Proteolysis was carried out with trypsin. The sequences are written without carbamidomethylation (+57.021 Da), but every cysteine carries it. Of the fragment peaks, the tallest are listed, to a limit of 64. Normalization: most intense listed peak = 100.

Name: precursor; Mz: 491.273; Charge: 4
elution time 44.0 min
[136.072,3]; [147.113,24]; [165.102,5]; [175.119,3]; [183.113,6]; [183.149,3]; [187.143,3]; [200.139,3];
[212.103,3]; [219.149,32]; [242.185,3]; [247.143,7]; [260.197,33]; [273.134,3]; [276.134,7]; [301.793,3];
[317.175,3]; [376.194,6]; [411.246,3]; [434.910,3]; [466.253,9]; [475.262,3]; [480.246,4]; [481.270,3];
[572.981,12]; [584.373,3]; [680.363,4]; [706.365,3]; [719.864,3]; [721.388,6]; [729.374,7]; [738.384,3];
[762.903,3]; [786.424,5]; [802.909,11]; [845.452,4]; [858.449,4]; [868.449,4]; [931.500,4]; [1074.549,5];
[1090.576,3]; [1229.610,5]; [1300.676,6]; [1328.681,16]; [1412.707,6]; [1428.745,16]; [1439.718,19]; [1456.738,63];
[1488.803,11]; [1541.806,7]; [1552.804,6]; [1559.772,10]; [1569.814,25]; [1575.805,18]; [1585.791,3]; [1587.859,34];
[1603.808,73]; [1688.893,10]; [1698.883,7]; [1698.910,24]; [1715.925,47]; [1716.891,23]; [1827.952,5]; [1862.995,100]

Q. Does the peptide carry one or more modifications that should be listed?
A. No, there is none to report.

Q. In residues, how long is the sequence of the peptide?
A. 16 residues long.

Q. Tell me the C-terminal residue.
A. Residue: lysine (K).

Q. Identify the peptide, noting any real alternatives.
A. VFQVLREESERVTELK - confident

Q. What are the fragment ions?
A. 147.113 y1, 219.149 a2, 242.185 y2-18, 247.143 b2, 260.197 y2, 481.270 y8(2+), 1090.576 y9, 1488.803 y12, 1587.859 y13, 1698.910 y14-17, 1715.925 y14, 1862.995 y15

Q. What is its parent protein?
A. Serine/threonine-protein phosphatase (SMACR_02648, A0A8S9A841), residues 462 to 477.

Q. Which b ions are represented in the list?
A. b2.

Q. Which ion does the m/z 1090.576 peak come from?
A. At m/z 1090.576 the ion is y9, which denotes the last 9 residues (ESERVTELK), charge 1+.